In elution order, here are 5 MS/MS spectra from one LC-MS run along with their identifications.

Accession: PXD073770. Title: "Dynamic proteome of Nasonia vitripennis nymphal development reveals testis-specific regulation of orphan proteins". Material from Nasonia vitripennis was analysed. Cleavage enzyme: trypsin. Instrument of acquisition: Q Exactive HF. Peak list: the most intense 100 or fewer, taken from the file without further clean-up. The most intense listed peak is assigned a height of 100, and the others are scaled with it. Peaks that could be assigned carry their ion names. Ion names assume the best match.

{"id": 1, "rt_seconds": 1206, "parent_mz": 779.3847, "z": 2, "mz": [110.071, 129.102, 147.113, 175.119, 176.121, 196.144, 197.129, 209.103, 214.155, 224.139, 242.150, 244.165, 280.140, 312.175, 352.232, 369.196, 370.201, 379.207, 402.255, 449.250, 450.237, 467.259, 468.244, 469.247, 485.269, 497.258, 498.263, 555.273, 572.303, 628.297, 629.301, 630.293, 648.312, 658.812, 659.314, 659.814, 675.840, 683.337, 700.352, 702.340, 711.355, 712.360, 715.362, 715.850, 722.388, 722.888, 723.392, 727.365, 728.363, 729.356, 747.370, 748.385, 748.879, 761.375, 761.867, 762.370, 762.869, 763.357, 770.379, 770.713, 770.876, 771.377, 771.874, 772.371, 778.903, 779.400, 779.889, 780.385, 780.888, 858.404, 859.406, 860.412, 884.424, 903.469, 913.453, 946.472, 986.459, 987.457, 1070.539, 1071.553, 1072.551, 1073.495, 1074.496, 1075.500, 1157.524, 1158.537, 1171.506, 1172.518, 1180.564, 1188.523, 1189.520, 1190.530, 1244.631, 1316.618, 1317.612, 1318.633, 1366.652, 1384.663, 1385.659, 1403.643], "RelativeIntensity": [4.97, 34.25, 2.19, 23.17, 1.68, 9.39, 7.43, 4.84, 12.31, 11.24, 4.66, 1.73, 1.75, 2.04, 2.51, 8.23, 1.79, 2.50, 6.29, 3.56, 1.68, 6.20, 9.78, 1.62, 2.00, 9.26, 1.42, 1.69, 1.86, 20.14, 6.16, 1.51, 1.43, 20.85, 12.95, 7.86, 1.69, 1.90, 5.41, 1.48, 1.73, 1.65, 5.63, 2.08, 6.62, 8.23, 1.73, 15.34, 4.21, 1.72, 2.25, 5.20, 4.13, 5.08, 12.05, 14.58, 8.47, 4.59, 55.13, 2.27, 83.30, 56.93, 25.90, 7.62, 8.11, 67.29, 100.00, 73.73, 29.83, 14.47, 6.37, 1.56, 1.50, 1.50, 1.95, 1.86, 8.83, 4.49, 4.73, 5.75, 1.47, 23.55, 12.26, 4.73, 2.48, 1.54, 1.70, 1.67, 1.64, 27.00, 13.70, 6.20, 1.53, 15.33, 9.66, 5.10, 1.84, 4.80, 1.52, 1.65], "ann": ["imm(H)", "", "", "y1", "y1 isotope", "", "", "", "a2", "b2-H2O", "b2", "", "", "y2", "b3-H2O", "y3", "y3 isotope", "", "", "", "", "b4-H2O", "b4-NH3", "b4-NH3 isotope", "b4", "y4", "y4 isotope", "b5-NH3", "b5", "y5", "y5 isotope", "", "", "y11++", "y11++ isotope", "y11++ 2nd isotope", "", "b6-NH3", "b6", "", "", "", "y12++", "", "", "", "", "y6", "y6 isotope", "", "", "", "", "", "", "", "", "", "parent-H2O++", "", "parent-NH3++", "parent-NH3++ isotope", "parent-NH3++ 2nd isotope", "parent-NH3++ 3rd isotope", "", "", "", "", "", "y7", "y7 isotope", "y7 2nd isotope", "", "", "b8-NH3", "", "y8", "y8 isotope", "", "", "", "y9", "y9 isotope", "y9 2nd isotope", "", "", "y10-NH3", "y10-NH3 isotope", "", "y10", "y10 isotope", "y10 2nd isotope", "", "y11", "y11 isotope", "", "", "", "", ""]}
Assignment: QLKDSQMVMQGHR
Estimated confidence: 99%
Mods: none
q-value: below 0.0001

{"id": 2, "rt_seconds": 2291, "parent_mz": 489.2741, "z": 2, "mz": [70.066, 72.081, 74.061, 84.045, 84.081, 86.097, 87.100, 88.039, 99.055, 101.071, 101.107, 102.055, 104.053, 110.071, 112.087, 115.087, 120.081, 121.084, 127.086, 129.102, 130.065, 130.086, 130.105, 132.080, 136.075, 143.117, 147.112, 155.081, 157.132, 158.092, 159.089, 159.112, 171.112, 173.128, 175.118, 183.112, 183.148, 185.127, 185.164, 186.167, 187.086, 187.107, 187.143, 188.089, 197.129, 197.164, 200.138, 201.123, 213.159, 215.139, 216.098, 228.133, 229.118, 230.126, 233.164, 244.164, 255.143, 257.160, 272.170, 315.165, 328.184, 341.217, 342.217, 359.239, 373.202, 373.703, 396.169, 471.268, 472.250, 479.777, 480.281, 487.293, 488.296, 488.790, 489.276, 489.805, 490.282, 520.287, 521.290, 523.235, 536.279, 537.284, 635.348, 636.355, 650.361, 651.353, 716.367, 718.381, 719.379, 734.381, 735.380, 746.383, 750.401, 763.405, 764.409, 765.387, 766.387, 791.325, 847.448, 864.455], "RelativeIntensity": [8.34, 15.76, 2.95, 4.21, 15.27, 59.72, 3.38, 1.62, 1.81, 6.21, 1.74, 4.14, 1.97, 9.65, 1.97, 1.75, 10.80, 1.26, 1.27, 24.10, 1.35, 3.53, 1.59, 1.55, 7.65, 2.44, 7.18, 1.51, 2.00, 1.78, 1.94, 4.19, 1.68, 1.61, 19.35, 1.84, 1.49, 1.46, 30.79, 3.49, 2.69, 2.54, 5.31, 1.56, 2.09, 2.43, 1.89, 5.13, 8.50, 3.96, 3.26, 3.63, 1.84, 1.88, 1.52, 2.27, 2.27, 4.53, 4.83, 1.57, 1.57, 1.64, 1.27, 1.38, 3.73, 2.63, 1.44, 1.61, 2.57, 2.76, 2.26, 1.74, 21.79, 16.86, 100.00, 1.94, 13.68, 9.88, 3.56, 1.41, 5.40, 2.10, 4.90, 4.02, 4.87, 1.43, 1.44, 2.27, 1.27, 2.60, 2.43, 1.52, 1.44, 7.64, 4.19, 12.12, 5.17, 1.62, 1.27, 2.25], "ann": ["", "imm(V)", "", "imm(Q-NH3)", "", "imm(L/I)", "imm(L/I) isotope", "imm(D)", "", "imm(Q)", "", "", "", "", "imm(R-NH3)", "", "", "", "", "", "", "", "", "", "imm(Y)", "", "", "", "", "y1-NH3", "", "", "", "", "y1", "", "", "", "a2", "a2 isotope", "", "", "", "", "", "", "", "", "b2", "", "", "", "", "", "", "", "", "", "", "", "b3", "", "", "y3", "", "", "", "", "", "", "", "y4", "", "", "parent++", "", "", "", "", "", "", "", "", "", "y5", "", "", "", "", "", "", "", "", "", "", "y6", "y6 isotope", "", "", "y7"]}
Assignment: IVDYQIAR
Estimated confidence: 99%
Mods: none
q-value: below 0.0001

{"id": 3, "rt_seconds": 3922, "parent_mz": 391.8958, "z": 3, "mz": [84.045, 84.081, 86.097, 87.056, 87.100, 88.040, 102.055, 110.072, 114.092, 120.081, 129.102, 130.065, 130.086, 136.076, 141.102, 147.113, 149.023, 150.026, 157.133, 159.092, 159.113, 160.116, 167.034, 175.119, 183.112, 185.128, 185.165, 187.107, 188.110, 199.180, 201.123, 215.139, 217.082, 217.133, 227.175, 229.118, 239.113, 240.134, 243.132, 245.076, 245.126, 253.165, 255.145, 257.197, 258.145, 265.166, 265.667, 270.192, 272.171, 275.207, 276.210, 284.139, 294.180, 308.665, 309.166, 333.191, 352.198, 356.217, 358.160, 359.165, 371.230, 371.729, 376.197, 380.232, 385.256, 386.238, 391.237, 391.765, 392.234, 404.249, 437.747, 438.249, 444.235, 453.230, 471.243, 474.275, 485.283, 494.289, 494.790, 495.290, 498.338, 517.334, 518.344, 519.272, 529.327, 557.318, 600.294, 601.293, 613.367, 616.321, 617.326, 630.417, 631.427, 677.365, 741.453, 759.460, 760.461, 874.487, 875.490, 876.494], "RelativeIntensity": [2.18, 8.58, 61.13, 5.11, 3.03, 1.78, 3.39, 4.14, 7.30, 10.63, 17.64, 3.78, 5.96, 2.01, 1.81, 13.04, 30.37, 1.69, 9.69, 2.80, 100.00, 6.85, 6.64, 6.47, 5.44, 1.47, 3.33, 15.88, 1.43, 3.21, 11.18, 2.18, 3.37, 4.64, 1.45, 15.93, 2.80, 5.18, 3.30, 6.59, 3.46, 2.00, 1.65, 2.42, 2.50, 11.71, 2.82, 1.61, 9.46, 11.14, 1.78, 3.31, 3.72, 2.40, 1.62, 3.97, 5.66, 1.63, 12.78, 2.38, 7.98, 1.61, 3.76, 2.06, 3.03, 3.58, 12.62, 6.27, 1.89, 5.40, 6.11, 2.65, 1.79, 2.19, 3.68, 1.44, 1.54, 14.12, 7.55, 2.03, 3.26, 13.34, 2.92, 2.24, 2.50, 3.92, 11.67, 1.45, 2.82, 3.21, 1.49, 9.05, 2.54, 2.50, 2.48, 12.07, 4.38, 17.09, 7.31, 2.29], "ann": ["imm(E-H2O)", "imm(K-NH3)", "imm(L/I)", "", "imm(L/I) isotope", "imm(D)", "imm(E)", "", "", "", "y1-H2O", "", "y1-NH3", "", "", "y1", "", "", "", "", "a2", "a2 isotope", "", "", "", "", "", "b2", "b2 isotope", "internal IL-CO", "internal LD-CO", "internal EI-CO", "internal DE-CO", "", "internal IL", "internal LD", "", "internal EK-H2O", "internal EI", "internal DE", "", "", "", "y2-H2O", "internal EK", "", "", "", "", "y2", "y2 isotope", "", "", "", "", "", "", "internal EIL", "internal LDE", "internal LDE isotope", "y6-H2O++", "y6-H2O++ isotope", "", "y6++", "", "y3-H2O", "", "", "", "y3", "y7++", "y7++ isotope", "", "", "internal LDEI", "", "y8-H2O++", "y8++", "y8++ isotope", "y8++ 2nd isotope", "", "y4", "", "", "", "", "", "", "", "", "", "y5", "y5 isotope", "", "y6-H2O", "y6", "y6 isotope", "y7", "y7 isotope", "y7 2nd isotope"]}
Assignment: SVLDEILEKK
Estimated confidence: 99%
Mods: none
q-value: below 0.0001
Probably co-isolated: THLPLDLLPR (3+, m/z 392.24): 175.119 y1 | 239.113 b2 | 272.171 y2 | 352.198 b3 | 385.256 y3 | 498.338 y4 | 613.367 y5 | 677.365 b6

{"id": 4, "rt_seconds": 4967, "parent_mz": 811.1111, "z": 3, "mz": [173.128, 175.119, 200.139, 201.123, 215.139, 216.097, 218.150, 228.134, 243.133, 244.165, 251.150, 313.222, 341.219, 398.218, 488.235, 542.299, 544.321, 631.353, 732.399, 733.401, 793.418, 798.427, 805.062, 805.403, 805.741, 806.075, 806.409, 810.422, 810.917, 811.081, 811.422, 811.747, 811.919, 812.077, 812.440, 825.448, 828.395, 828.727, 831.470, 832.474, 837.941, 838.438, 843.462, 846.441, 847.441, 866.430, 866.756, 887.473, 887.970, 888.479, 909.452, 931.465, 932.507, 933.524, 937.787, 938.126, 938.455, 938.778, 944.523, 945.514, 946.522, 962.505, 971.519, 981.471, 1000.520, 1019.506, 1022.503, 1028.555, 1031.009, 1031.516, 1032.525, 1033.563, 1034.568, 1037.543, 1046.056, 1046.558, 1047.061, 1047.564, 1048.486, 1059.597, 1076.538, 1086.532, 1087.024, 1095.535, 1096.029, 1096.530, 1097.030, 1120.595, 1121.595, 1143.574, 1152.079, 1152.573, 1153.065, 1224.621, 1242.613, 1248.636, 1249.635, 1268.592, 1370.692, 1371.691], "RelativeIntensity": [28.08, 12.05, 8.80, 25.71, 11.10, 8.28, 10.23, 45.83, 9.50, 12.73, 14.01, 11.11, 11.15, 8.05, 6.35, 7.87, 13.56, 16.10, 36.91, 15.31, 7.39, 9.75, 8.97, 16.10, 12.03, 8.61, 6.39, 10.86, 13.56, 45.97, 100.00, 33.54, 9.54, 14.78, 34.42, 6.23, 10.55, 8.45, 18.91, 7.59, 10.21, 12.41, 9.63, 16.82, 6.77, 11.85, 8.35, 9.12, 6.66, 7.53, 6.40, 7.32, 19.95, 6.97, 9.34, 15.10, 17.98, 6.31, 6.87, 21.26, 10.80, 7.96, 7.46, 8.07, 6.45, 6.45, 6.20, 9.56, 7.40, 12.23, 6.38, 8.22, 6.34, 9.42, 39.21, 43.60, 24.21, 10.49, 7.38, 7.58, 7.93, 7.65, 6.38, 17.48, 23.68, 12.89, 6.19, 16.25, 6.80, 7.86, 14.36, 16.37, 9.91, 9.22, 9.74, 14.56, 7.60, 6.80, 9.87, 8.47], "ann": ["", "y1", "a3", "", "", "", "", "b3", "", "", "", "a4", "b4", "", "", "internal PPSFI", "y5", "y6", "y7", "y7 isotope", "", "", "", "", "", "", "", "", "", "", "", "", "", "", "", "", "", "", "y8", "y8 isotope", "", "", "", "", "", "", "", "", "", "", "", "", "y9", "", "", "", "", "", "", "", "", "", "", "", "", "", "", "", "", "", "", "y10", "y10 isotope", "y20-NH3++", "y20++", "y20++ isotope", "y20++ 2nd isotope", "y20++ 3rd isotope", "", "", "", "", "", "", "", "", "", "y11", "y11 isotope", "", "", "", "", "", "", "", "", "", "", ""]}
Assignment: GGIIPPSFITTVQSTTVTSGQLAR
Estimated confidence: 90%
Mods: none
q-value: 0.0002

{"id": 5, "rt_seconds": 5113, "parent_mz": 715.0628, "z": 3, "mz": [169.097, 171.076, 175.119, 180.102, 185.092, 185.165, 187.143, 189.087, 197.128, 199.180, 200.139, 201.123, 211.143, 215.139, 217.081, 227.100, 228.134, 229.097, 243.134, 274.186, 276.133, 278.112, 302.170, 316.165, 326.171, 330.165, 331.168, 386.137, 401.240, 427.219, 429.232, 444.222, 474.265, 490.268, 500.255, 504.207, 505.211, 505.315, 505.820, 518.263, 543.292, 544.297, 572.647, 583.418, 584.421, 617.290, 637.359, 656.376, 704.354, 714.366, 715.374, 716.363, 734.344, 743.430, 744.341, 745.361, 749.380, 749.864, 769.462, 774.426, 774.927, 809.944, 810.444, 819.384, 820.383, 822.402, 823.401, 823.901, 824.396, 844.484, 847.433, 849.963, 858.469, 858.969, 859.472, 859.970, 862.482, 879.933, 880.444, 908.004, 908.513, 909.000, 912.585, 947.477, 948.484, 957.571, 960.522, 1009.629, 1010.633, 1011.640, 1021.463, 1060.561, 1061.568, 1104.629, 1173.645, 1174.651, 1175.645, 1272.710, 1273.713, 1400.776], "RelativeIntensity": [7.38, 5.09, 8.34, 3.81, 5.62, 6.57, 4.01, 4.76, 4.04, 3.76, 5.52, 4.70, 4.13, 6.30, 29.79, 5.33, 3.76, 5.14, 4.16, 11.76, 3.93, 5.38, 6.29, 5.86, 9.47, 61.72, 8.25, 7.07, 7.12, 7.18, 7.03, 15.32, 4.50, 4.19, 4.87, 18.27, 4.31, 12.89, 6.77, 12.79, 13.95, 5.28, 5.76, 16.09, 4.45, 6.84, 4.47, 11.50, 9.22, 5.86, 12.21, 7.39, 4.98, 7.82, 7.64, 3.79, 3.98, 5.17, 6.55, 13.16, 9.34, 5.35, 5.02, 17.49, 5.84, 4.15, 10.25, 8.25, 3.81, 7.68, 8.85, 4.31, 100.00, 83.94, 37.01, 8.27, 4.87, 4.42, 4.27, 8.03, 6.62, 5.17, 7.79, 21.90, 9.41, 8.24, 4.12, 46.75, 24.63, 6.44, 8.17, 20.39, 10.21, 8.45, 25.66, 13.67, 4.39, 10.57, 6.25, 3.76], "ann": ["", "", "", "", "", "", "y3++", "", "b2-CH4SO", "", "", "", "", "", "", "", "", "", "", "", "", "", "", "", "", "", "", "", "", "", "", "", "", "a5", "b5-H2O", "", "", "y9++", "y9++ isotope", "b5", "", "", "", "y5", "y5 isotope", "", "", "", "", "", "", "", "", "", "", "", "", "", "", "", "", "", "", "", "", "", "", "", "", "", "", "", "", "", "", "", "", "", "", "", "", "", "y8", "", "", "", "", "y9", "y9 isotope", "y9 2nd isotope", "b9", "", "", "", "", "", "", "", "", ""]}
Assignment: LM[Oxidation]TGVPEYNIPSLEPLLLK
Estimated confidence: 85%
Mods: oxidation on M2
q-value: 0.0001
Probably co-isolated: TDLVPAFQVLLKDTEAEVR (3+, m/z 715.39): 175.119 y1 | 217.081 b2 | 274.186 y2 | 330.165 b3 | 429.232 b4 | 474.265 y4 | 704.354 y6 | 819.384 y7 | 947.477 y8 | 1060.561 y9 | 1173.645 y10 | 1272.710 y11 | 1400.776 y12